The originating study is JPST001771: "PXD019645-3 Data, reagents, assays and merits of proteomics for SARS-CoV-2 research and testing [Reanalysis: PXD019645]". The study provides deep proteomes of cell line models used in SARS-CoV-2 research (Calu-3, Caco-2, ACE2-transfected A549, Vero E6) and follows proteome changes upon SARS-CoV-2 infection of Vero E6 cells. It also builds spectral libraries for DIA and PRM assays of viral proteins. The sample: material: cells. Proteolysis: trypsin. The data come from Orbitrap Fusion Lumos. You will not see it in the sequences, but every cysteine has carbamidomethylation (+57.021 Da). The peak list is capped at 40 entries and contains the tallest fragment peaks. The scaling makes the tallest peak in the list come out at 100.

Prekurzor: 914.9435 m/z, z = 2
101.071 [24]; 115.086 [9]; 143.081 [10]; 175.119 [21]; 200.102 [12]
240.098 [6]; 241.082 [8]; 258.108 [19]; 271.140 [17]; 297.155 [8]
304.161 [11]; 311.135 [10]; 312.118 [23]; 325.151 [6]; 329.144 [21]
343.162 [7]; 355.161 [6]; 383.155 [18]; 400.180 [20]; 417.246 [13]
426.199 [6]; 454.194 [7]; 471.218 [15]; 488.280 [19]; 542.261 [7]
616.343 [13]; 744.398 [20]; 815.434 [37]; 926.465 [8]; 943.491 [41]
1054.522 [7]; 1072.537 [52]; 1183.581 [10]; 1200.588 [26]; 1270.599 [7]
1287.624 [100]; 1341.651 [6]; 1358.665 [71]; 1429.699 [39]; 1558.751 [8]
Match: AAQEAASQEQAQQALER, 99%
Modified residues: none; Formula: C73H121N25O30; Calculated monoisotopic mass: 1827.8711 Da; Share of listed intensity explained: 92%; Backbone bonds with an ion: 15 of 16; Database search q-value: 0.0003; Observed mass: 1827.872 Da; Residues the ladder does not order: none
Labelled peaks:
- 175.119: y1
- 304.161: y2
- 417.246: y3
- 488.280: y4
- 616.343: y5
- 744.398: y6
- 815.434: y7
- 943.491: y8
- 1072.537: y9
- 1200.588: y10
- 1287.624: y11
- 1358.665: y12
- 1429.699: y13
- 1558.751: y14
- 143.081: b2
- 271.140: b3
- 400.180: b4
- 471.218: b5
- 542.261: b6
- 926.465: y8-NH3
- 1054.522: y9-H2O
- 1183.581: y10-NH3
- 1270.599: y11-NH3
- 1341.651: y12-NH3
- 383.155: b4-NH3
- 454.194: b5-NH3
- 115.086: a2
- 200.102: int. AQ
- 240.098: int. QE-H2O
- 258.108: int. QE
- 311.135: int. AQE-H2O
- 329.144: int. AQE
- 101.071: imm(Q)